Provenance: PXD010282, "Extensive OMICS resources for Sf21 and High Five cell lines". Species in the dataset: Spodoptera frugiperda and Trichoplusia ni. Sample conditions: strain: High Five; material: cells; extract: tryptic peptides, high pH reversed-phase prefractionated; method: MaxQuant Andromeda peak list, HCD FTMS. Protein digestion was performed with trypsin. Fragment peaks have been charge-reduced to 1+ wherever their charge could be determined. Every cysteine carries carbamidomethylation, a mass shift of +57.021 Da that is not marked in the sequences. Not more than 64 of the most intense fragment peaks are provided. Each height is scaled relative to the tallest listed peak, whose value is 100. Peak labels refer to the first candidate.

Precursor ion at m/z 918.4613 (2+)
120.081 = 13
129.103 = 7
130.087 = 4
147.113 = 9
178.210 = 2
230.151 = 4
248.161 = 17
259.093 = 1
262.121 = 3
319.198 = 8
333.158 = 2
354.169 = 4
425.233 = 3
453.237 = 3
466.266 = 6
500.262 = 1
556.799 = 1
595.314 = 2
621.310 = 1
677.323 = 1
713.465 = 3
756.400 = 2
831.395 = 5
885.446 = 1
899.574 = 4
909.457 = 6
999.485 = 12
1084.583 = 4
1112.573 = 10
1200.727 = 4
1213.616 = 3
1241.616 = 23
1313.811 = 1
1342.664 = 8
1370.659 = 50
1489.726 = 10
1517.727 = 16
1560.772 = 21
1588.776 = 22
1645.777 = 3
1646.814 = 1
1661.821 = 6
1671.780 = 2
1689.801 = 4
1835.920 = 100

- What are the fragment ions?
  147.113 -> y1 +K | 248.161 -> y2 +T | 319.198 -> y3 +A | 466.266 -> y4 +F | 595.314 -> y5 +E | 354.169 -> b3 +(-17.03)-QLE | 453.237 -> b4 +V | 756.400 -> b6 +FR | 885.446 -> b7 +E | 999.485 -> b8 +N | 1112.573 -> b9 +L | 556.799 -> b9²⁺ | 1241.616 -> b10 +E | 621.310 -> b10²⁺ | 1370.659 -> b11 +E | 1517.727 -> b12 +F | 1588.776 -> b13 +A | 1689.801 -> b14 +T | 129.103 -> y1-H2O | 130.087 -> y1-NH3 | 230.151 -> y2-H2O | 677.323 -> b11-NH3²⁺ | 1671.780 -> b14-H2O | 1084.583 -> a9 | 1213.616 -> a10 | 1342.664 -> a11 | 1489.726 -> a12 | 1560.772 -> a13 | 1661.821 -> a14 | 909.457 -> p-H2O²⁺ | 1835.920 -> p | 259.093 -> int(EE) | 120.081 -> immonium F

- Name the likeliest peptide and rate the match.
  (-17.03)-QLEVFRENLEEFATK
Estimated probability: 0.99

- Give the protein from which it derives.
  Vacuolar-sorting protein SNF8 (LOC118271229, A0A2H1VNK1, Spodoptera frugiperda), residues 38 to 52; it is shared, with other genes numbering 1.